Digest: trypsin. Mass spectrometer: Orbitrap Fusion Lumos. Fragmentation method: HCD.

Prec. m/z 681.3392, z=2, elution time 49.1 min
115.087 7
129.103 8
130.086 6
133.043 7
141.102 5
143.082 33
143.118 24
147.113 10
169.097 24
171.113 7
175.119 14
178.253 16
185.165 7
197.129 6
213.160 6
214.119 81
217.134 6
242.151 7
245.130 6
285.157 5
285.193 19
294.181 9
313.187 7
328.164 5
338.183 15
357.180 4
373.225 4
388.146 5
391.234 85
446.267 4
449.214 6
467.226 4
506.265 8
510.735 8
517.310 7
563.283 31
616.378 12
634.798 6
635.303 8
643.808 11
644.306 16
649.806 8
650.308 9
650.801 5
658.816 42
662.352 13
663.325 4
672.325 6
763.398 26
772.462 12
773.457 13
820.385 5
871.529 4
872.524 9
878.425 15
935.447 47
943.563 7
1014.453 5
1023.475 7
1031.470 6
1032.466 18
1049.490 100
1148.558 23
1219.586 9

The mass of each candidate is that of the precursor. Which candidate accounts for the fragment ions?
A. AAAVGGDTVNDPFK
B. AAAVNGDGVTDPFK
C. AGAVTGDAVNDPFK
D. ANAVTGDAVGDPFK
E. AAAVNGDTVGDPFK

E. For the b and y ions, the match counts are 11 for A, 13 for B, 4 for C, 6 for D and 15 for E.

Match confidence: confident
Ions assigned:
115.087	a2
129.103	y1-H2O
130.086	y1-NH3
143.082	b2
143.118	AV-CO internal
147.113	y1
171.113	AV internal
214.119	b3
217.134	PF-CO internal
242.151	AAV internal
245.130	PF internal
285.157	AVN internal
285.193	a4
294.181	y2
313.187	b4
373.225	y3-H2O
388.146	NGDT internal
391.234	y3
467.226	b6-NH3
506.265	y4
563.283	y5
662.352	y6
763.398	y7
878.425	y8
935.447	y9
1032.466	y10-NH3
1049.490	y10
1148.558	y11
1219.586	y12